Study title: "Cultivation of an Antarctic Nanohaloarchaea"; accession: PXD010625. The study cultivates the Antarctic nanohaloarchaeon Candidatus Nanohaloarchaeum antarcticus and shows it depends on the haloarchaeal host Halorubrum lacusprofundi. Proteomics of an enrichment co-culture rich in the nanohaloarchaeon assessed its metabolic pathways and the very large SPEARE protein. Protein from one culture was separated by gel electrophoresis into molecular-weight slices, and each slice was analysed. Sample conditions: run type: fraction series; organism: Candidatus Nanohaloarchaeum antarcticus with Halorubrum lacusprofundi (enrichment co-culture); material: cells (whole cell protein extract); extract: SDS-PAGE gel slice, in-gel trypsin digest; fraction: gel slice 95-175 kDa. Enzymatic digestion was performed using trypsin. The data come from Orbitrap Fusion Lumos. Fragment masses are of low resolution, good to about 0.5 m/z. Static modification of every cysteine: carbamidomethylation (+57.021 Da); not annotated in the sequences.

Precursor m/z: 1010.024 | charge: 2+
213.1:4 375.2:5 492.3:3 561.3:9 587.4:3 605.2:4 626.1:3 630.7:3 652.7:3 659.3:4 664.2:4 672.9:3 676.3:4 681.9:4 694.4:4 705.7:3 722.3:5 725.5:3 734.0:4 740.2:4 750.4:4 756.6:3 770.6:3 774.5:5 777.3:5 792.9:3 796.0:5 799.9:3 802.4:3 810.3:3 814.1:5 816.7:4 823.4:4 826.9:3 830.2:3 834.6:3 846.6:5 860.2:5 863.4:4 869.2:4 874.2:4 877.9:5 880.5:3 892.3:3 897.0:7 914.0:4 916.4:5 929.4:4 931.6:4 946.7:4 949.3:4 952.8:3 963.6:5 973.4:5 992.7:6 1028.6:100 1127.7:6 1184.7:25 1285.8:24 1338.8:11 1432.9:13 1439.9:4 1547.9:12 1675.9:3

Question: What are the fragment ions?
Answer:
y5: 561.3
y6 +D: 676.3
y9 +GVV: 931.6
y10 +P: 1028.6
y12 +GV: 1184.7
y13 +T: 1285.8
y14 +F: 1432.9
y15 +D: 1547.9
y15 2+: 774.5
y16 +Q: 1675.9
b2 +VL: 213.1
b5 +MQD: 587.4
y6-NH3: 659.3
a9: 963.6

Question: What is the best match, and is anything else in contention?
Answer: VLMQDFTGVPGVVDLAAMR
How sure: near certain

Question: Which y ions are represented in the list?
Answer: y5, y6, y9, y10, y12, y13, y14, y15 and y16.

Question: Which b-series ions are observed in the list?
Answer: b2 and b5.

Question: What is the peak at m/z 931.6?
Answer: At m/z 931.6: y9, corresponding to the last 9 residues (GVVDLAAMR), charge 1+.

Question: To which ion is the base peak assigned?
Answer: m/z 1028.6 is identified as y10, representing the last 10 residues (PGVVDLAAMR), charge 1+.